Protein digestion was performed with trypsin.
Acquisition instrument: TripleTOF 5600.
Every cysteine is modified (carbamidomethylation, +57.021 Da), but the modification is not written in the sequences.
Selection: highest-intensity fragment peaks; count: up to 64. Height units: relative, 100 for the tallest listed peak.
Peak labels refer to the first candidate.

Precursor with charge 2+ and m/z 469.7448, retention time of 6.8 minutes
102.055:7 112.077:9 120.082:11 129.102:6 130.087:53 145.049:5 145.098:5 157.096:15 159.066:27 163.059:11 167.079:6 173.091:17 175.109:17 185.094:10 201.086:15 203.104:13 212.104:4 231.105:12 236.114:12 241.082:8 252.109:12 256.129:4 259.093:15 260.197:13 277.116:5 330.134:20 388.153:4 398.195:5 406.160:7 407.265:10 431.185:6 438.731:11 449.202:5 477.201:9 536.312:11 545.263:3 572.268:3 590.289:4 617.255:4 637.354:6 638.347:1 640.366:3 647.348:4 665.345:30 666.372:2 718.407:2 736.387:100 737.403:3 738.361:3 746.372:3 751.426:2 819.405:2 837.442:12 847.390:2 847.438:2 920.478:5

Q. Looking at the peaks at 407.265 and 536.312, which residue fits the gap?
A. The gap is 129.047, which matches glutamate (E), residue mass 129.043.

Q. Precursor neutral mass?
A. Taking the proton mass 1.00728 off the m/z and then multiplying by 2 gives 937.475 Da.

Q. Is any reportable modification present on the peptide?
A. The answer is no.

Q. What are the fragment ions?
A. 260.197: y2, 407.265: y3, 536.312: y4, 665.345: y5, 736.387: y6, 837.442: y7, 203.104: b2, 129.102: y1-H2O, 130.087: y1-NH3, 647.348: y5-H2O, 185.094: b2-H2O, 256.129: b3-H2O, 175.109: a2, 145.098: int. TA-CO, 173.091: int. TA, 201.086: int. AE, 241.082: int. EE-H2O, 259.093: int. EE, 277.116: int. EF, 388.153: int. EEF-H2O, 406.160: int. EEF, 477.201: int. AEEF, 102.055: imm. E, 120.082: imm. F

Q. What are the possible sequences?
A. TTAEEFLK (confidence 0.99)

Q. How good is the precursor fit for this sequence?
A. Taking 469.7451 as the calculated m/z, the error equals -0.7 ppm.

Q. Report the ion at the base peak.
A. m/z 736.387 corresponds to y6, i.e. the last 6 residues (AEEFLK), charge 1+.

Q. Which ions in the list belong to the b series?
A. b2.

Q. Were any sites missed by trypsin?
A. No missed cleavages.